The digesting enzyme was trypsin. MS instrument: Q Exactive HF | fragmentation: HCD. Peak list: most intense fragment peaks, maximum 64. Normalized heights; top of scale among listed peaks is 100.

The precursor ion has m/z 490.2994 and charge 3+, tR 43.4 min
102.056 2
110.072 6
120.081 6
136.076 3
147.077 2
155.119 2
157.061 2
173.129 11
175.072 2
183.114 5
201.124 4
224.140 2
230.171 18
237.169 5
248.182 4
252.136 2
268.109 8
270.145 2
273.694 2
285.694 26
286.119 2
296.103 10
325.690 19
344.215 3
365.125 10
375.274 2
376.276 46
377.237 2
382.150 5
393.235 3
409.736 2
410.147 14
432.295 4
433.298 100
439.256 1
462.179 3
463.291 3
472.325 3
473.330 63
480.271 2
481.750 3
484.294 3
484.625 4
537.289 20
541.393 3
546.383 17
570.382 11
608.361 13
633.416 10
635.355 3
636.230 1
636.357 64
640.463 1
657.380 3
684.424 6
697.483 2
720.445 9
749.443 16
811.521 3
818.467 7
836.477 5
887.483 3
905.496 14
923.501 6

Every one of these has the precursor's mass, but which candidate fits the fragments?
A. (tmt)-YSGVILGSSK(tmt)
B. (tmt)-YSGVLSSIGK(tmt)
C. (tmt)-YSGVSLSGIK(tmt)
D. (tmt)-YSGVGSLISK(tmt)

B - (tmt)-YSGVLSSIGK(tmt). The matched b and y ions number 7 for A, 13 for B, 10 for C and 5 for D.

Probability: 0.99
Fragment annotation: 136.076 = immonium Y; 147.077 = internal SS-CO; 157.061 = internal SS-H2O; 173.129 = internal LS-CO; 175.072 = internal SS; 183.114 = internal LS-H2O; 201.124 = internal LS; 230.171 = whole tag; 273.694 = y(3) 2+; 376.276 = y(1); 393.235 = b(1); 433.298 = y(2); 480.271 = b(2); 484.294 = precursor-H2O 3+; 484.625 = precursor-NH3 3+; 537.289 = b(3); 546.383 = y(3); 608.361 = a(4); 633.416 = y(4); 636.357 = b(4); 720.445 = y(5); 749.443 = b(5); 818.467 = b(6)-H2O; 836.477 = b(6); 905.496 = b(7)-H2O; 923.501 = b(7)